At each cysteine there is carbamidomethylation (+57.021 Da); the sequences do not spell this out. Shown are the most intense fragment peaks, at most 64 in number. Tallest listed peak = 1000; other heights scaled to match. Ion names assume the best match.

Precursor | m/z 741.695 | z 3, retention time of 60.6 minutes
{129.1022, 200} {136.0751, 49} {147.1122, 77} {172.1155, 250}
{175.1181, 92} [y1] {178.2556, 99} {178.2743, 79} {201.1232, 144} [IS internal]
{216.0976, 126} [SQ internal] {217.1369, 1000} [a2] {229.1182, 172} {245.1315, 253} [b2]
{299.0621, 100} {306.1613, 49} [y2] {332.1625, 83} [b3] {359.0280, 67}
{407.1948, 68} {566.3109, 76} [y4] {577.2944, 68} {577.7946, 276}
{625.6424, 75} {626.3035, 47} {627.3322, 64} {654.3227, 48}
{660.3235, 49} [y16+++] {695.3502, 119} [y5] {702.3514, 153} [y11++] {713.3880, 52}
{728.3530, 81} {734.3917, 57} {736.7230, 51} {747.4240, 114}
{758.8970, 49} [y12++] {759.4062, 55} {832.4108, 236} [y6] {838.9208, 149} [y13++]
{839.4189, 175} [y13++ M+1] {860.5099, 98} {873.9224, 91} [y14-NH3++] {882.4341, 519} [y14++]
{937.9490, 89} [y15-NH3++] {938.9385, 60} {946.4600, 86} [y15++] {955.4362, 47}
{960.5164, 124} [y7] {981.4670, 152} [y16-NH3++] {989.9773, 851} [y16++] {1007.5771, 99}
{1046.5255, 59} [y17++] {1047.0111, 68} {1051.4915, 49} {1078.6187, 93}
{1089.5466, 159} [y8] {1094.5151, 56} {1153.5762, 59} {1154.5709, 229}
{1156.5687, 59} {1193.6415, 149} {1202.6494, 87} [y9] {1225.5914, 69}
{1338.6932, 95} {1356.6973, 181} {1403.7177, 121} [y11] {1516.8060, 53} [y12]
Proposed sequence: MISQSCLSNIEKHEFIMR (0.99)
Molecular formula: C94H155N27O29S3; Calculated mass: 2222.0646 Da; Intensity explained: 59%; Cleavages seen: 15 of 17; Organism: Mus musculus

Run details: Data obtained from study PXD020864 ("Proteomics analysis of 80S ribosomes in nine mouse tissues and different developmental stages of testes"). In terms of species, the sample is from Mus musculus. The study profiles the protein composition of 80S monosomes purified from nine adult mouse tissues to look for tissue-specific ribosome heterogeneity. It also profiles testes at 1, 2, 3 and 4 weeks after birth to follow ribosome composition during testis development. Sample details: material: liver; time: adult; extract: 80S ribosome (monosome) proteins. Protease: trypsin. MS2 spectra: HCD, acquired on Orbitrap Fusion Lumos.